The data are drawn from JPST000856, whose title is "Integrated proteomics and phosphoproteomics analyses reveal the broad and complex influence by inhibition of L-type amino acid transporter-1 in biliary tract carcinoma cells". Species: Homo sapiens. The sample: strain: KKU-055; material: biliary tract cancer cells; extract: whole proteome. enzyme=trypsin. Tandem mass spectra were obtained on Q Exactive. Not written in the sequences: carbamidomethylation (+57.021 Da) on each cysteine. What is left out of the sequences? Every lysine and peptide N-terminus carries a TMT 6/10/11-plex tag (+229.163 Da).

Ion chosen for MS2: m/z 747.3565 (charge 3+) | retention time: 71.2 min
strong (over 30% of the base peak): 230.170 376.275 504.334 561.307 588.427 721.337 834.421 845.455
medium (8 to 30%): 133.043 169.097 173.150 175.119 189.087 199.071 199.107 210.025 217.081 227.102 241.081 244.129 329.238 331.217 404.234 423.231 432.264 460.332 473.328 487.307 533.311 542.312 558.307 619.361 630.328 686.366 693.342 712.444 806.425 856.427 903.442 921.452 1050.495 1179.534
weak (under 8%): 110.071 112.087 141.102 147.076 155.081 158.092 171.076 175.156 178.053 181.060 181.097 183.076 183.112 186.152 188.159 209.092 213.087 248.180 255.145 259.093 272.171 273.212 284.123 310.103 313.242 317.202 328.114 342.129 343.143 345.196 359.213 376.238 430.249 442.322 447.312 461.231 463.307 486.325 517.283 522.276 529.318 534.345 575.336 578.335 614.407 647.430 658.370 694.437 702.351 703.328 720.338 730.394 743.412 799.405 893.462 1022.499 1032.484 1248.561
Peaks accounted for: 376.275 -> y1 +K | 504.334 -> y2 +Q | 619.361 -> y3 +D | 845.455 -> y5 +PE | 423.231 -> y5^2 | 331.217 -> b1 +T | 432.264 -> b2 +T | 561.307 -> b3 +E | 721.337 -> b4 +C | 834.421 -> b5 +I | 921.452 -> b6 +S | 1050.495 -> b7 +E | 1179.534 -> b8 +E | 486.325 -> y2-H2O | 487.307 -> y2-NH3 | 730.394 -> y4-H2O | 703.328 -> b4-H2O | 903.442 -> b6-H2O | 1032.484 -> b7-H2O | 1248.561 -> b9-H2O | 533.311 -> a3 | 693.342 -> a4 | 806.425 -> a5 | 893.462 -> a6 | 1022.499 -> a7 | 342.129 -> internal PED | 133.043 -> immonium C(cam) | 230.170 -> intact tag
Possible sequences: {"TTECISEESEPEDQK": "99%"}
Mods: only the fixed ones | Molecular formula: C86[13C]8H152N20[15N]2O38S | Calculated mass: 2239.0568 Da | Mass error: -4.1 ppm | Share of listed intensity explained: 53% | Backbone bonds with an ion: 12 of 14 | Precursor neutral mass: 2239.048 Da | Order not fixed by the main ion series: S9-E10, P11-E12